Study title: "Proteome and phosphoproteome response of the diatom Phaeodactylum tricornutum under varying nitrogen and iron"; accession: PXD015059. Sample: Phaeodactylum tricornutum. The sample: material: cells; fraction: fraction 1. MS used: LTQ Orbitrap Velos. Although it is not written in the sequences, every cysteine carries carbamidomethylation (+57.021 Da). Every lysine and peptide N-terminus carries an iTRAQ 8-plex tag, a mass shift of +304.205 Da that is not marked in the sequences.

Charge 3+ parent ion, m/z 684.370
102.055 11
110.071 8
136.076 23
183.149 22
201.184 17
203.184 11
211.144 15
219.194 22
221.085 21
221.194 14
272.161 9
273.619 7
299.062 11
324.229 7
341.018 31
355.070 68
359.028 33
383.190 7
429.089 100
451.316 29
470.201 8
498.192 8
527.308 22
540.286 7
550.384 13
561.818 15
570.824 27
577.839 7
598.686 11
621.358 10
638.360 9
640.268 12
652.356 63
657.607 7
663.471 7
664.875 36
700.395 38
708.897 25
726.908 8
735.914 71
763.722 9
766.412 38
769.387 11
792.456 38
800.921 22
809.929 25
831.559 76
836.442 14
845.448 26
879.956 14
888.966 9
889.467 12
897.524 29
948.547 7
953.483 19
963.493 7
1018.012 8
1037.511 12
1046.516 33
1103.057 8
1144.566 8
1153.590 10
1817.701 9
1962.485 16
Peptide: no reliable match
Measured neutral mass: 2050.088 Da